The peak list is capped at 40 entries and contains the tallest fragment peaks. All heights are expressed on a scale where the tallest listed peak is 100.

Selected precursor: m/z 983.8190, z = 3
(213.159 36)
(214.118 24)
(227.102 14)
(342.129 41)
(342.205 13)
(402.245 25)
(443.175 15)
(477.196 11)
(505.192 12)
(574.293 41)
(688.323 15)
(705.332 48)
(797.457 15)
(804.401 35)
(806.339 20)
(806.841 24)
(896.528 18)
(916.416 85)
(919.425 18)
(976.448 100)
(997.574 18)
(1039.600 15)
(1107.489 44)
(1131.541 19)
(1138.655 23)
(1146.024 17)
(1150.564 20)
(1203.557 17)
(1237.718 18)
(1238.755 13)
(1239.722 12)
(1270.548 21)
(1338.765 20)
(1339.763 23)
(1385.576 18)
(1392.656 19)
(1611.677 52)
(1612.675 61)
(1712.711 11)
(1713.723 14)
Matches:
1) VLEPIMKVEVVTPEDYMGDVMGDLNR (0.99)
Chemical formula: C128H209N31O42S3
Monoisotopic mass: 2948.4334 Da
Precursor mass error: +0.6 ppm
Backbone bonds with an ion: 14 of 25
Source protein: Elongation factor G 1 (fusA, Q9HWD2)
Residues: 615-640
Organism: Pseudomonas aeruginosa
Explained peaks: b2 = 213.159 | internal EP = 227.102 | internal PED = 342.129 | b3 = 342.205 | y3 = 402.245 | internal TPED = 443.175 | internal PEDY = 505.192 | y5 = 574.293 | y6 = 705.332 | y7 = 804.401 | y14++ = 806.339 | y14++ 13C = 806.841 | y8 = 919.425 | y9 = 976.448 | y10 = 1107.489 | b10 = 1138.655 | b11 = 1237.718 | y11 = 1270.548 | b12 = 1338.765 | b12 13C = 1339.763 | y12 = 1385.576 | y14 = 1611.677 | y14 13C = 1612.675 | y15 = 1712.711 | y15 13C = 1713.723

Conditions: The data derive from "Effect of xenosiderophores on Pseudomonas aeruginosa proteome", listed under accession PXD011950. Organism: Pseudomonas aeruginosa PAO1. Sample details: strain: PAO1; material: cell lysate; medium: iron-starvation medium. The peptides come from proteins digested with trypsin. Which instrument? Q Exactive.